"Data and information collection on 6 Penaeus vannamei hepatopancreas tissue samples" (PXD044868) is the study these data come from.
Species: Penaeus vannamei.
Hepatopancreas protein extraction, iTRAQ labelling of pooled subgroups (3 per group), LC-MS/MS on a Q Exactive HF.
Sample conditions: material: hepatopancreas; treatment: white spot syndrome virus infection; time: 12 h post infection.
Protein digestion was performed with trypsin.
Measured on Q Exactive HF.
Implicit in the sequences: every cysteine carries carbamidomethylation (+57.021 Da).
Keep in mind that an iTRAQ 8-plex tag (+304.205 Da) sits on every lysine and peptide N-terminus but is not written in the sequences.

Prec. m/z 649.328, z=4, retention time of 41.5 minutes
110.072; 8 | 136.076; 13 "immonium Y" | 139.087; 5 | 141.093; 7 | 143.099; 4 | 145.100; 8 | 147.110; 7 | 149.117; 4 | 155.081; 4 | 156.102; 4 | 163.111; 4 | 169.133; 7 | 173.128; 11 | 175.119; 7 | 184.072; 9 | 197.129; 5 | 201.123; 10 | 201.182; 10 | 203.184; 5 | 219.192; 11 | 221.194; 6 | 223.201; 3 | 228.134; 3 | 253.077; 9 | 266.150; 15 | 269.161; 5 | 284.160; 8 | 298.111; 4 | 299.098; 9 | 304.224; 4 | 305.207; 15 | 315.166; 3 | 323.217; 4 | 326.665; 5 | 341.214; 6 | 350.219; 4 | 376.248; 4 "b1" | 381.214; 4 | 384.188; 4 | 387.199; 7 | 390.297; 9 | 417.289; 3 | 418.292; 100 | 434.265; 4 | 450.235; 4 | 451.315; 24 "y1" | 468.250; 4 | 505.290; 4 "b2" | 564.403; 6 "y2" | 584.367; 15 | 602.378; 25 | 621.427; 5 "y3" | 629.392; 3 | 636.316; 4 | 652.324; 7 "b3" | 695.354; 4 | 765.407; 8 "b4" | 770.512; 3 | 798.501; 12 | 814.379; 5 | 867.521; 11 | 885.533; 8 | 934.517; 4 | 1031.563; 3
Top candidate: AEM[Oxidation]LYEGPSDDLACTGIK (0.90)
Bond coverage: 7 of 17; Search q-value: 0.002; Measured neutral mass: 2593.283 Da; Order not fixed by the main ion series: Y5-T15